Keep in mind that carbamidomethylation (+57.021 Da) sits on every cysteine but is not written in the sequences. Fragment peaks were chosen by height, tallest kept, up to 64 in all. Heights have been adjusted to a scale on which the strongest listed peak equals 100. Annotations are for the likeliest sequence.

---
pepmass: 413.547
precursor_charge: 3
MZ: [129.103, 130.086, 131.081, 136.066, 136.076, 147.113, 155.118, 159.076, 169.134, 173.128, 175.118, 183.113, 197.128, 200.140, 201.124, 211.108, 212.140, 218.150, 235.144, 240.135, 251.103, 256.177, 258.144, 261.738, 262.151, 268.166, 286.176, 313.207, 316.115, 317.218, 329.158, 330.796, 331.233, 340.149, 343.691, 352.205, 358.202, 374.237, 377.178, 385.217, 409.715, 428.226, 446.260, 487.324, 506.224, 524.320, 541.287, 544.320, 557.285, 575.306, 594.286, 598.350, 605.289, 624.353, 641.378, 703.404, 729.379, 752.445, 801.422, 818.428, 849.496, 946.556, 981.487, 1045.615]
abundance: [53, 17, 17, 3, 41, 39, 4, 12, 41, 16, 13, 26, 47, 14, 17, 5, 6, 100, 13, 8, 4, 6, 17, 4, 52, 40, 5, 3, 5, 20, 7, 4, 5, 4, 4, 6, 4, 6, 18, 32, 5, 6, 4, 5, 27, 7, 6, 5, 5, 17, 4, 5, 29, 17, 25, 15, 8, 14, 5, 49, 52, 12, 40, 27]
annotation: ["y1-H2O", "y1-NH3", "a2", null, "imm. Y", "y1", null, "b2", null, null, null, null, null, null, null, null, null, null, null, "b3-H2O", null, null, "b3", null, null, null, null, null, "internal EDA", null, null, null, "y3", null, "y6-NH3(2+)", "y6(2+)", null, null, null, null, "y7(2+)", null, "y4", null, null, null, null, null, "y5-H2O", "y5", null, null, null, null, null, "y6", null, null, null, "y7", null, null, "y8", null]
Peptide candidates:
- GTVYDKEDALK: 0.85
- GTVYDKEDLAK: 0.10
These differ by one swap of neighbours.
PTMs: none
Calculated mass: 1237.6190 Da
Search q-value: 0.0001
Residues whose order the peaks leave open: G1-T2, A9-L10

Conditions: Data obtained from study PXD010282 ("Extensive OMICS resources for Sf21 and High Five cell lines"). Species listed for the study: Spodoptera frugiperda and Trichoplusia ni. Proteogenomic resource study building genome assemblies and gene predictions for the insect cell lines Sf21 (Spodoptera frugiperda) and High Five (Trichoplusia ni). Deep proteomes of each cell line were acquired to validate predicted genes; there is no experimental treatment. Experimental condition: strain: High Five; material: cells; extract: tryptic peptides, high pH reversed-phase prefractionated; method: MaxQuant Andromeda peak list, HCD FTMS. The proteins had been digested by trypsin. Fragment peaks have been charge-reduced to 1+ wherever their charge could be determined.